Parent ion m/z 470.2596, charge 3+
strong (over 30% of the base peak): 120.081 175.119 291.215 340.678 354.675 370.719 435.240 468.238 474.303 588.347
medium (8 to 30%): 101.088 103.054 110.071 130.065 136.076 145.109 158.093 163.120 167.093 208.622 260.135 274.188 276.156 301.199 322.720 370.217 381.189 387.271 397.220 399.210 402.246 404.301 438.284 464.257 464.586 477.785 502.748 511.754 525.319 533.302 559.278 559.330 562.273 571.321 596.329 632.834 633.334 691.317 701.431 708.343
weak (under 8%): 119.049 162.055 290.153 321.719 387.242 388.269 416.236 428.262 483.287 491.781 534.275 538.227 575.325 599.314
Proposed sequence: [+144.1021]-DRYEINSLVR (almost certain)
Modified residues: an iTRAQ 4-plex tag on the N-terminus
Monoisotopic mass: 1407.7592 Da
Error: -1.6 ppm
Explained intensity: 41%
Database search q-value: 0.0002
Peak annotations:
175.12 y1
274.19 y2
387.27 y3
474.30 y4
588.35 y5
701.43 y6
575.33 y9^2+
260.14 b1
416.24 b2
208.62 b2^2+
290.15 b3^2+
708.34 b4
354.68 b4^2+
468.24 b6^2+
511.75 b7^2+
158.09 y1-17
571.32 y5-17
399.21 b2-17
562.27 b3-17
691.32 b4-17
502.75 b7-18^2+
464.26 parent-18^3+
464.59 parent-17^3+
136.08 imm. Y
145.11 tag ion

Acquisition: The sample material stems from Homo sapiens. Sample details: material: brain vessel tissue; groups in itraq mix: control and three intracranial aneurysm subgroups (pooled). The proteins had been digested by trypsin. Setup: LTQ Orbitrap, HCD.